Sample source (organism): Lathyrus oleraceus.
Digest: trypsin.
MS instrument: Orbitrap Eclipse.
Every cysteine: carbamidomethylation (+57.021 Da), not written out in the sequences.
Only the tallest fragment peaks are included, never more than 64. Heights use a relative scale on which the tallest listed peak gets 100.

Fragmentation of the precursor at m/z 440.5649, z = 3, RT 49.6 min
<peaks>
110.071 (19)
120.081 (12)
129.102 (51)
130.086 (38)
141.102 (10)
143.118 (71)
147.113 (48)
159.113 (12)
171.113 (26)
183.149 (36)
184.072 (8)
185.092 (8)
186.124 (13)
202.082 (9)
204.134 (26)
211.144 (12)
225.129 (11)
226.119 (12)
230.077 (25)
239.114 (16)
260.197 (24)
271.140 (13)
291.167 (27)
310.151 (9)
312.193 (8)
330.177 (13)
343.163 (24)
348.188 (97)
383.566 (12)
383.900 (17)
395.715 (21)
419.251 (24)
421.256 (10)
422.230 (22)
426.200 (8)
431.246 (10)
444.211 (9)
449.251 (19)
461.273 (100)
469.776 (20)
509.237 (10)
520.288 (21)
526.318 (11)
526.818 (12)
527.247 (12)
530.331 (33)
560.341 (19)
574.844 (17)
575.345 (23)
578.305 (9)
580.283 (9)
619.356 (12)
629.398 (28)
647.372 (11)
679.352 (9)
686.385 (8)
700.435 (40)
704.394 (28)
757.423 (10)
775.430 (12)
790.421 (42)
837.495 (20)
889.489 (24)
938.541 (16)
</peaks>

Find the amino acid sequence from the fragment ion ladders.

The neutral mass is 1318.673 Da for the 3+ precursor at m/z 440.5649.

The y-ion series, read from the C-terminus, with a start of 19.018 (water plus a proton):
y1 147.113: +128.095 = K
y2 204.134: +57.021 = G
y3 291.167: +87.033 = S
y4 348.188: +57.021 = G
y5 461.273: +113.085 = L/I
y6 560.341: +99.068 = V
y7 647.372: +87.031 = S
y8 704.394: +57.022 = G
y9 775.430: +71.036 = A
The whole peptide (MH+) lies 544.25 above the last y ion, matching a stretch of undetermined residues

From a start of one proton (1.007), the b ions read from the N-terminal end:
b2 230.077: +229.070 = maybe D + N; order not shown
b3 343.163: +113.086 = L/I
b4 444.211: +101.048 = T

Between the cleavages of b 444.211 and y 775.430, by the precursor mass: 101.05 = T

Result: (229.070 Da)LTTAGSVLGSGK, incomplete where a mass is shown. L is written for L/I.

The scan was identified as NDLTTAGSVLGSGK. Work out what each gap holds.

ND accounts for the 229.070 gap (calc. 229.070).
Calculated mass 1318.673 Da; observed 1318.673 Da.

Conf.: 99%
Marked peaks: 461.273: y5+, 348.188: y4+, 129.102: y1-H2O+, 147.113: y1+, 130.086: y1-NH3+, 704.394: y8+, 291.167: y3+, 204.134: y2+, 230.077: b2+, 343.163: b3+, 560.341: y6+, 186.124: y2-H2O+, 330.177: y4-H2O+, 527.247: b5-H2O+, 775.430: y9+, 647.372: y7+, 757.423: y9-H2O+, 444.211: b4+, 202.082: a2+, 426.200: b4-H2O+, 686.385: y8-H2O+
Probable co-eluting peptide: VAPLTHAVGNVLK [z=3] - 171.113: b2+, 260.197: y2+, 530.331: y5+, 619.356: b6+, 629.398: y6+, 700.435: y7+, 837.495: y8+, 938.541: y9+